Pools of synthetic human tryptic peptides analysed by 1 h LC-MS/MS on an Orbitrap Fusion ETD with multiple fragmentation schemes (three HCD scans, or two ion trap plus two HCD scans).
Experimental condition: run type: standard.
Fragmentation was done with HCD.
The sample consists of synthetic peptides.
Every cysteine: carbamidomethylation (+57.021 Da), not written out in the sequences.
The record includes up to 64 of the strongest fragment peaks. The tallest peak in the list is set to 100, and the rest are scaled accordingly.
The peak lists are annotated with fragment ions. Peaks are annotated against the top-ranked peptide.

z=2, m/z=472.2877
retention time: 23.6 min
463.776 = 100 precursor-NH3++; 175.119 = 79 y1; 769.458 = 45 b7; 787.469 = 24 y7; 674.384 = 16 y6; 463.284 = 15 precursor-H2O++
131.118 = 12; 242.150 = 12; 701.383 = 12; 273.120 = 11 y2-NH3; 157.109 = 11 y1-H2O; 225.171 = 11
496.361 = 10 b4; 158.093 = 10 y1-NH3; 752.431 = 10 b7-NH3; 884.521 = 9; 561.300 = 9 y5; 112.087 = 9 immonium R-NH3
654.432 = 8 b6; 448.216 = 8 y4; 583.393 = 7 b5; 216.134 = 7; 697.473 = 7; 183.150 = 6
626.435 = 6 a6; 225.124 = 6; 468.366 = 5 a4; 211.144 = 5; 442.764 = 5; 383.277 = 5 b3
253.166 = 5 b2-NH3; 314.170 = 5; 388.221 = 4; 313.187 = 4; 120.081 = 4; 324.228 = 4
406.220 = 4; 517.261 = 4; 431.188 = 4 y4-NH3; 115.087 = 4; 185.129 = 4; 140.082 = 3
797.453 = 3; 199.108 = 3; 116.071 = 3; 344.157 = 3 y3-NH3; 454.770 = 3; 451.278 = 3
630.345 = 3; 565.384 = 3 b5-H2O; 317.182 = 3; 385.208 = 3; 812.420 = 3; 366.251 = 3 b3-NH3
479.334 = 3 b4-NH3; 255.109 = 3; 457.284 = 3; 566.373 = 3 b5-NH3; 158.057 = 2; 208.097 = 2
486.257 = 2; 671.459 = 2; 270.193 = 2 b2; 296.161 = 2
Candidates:
1. RLLISADR [99%]
Modifications: none | Elemental formula: C40H74N14O12 | Monoisotopic mass: 942.5611 Da | Share of listed intensity explained: 70% | Order not fixed by the main ion series: none